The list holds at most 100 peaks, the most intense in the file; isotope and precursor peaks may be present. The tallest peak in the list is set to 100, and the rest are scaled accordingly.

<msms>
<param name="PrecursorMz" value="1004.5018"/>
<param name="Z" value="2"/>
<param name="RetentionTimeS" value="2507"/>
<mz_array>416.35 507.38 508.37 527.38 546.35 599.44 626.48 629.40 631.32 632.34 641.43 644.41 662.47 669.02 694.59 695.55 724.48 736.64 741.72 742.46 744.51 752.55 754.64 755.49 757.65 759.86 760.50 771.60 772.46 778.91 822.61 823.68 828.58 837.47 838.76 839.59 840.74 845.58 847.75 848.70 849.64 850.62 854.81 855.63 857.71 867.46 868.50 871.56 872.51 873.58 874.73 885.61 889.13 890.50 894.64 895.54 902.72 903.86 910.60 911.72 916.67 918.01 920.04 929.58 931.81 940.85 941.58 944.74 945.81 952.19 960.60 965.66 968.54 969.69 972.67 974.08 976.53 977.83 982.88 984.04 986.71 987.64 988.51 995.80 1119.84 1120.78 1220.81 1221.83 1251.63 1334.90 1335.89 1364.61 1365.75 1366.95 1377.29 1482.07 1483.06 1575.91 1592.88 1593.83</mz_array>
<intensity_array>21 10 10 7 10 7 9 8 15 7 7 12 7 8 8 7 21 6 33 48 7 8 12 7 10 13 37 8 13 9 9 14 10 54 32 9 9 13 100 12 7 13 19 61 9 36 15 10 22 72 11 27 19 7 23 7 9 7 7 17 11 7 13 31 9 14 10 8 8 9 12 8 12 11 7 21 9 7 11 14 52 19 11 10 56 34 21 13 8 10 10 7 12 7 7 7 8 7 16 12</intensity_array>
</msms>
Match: GAGEPDFNTPQHIIDAAVR
Match confidence: high, 99%
Other candidates: none found
Chemical formula: C87H134N26O29
Theoretical neutral mass: 2006.9810 Da
Error: +4.0 ppm
Bonds covered: 11 of 18
Protein's organism: Bacillus subtilis
Precursor neutral mass: 2006.989 Da
Termini: one end was not made by the enzyme
Residues whose order the peaks leave open: G1-A2, G3-E4, P5-D6, I14-D15, A16-R19
Fragment ions: {"416.35": "y4", "527.38": "b6", "626.48": "y6-18 or b12(2+)", "644.41": "y6", "741.72": "y13(2+)", "757.65": "y7", "760.50": "a8", "847.75": "y15(2+)", "871.56": "b9-18", "872.51": "b9-17", "894.64": "y8", "895.54": "y8 isotope", "940.85": "y17(2+)", "968.54": "b10-18", "986.71": "b10", "987.64": "b10 isotope", "995.80": "precursor-18(2+)", "1119.84": "y10", "1120.78": "y10 isotope", "1220.81": "y11", "1221.83": "y11 isotope", "1251.63": "b12", "1334.90": "y12", "1335.89": "y12 isotope", "1364.61": "b13", "1575.91": "b15-17", "1592.88": "b15", "1593.83": "b15 isotope"}

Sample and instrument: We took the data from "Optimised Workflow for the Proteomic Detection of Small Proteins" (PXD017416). The origin of the sample is Bacillus subtilis subsp. subtilis str. 168. Sample conditions: strain: 168 trp+; material: cells (intracellular proteins); extract: Lys-C digest; method: LTQ Orbitrap Elite, CID. Ions fragmented via CID. Low-resolution MS/MS; allow 0.5 m/z on fragment masses.